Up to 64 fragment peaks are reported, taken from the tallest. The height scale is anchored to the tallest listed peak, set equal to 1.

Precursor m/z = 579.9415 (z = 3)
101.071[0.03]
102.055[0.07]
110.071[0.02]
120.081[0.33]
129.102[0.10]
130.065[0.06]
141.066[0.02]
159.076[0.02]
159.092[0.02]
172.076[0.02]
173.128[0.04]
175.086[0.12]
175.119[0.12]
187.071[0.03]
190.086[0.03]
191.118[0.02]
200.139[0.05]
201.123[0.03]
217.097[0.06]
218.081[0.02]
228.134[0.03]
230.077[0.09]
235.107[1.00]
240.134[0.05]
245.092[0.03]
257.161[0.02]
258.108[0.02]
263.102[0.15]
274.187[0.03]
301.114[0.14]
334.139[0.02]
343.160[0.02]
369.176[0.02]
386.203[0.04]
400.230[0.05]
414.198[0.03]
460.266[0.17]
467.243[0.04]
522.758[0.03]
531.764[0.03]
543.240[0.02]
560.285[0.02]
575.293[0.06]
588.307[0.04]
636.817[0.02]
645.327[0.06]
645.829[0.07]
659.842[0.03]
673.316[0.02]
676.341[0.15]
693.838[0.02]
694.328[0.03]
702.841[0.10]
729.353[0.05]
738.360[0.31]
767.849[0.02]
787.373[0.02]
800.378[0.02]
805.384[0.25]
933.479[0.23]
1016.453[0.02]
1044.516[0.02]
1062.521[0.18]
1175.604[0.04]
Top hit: FWDNLEKETDWVR (highly likely)
PTMs: none
Formula: C80H112N20O24
Monoisotopic mass: 1736.8158 Da
Precursor error: -7.6 ppm
Explained intensity: 47%
Cleavages seen: 11 of 12
Protein's organism: Mus musculus
Precursor neutral mass: 1736.803 Da
Cleavage: one end was not made by the enzyme
Fragment assignments:
- 102.055: immonium E
- 120.081: immonium F
- 159.092: immonium W
- 175.119: y(1)
- 200.139: int. NL-CO
- 228.134: int. NL
- 230.077: int. DN
- 257.161: y(2)-NH3
- 274.187: y(2)
- 343.160: int. DNL
- 460.266: y(3)
- 467.243: y(7) 2+
- 522.758: y(8)-H2O 2+
- 531.764: y(8) 2+
- 575.293: y(4)
- 588.307: y(9) 2+
- 636.817: y(10)-NH3 2+
- 645.327: y(10) 2+
- 645.829: y(10) 2+ isotope
- 676.341: y(5)
- 693.838: y(11)-H2O 2+
- 694.328: y(11)-NH3 2+
- 702.841: y(11) 2+
- 787.373: y(6)-H2O
- 805.384: y(6)
- 933.479: y(7)
- 1044.516: y(8)-H2O
- 1062.521: y(8)
- 1175.604: y(9)

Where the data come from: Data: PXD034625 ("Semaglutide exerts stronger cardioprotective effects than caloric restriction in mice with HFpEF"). Taxon: Mus musculus. Sample conditions: material: blood plasma. Digested with trypsin. Ions fragmented via HCD.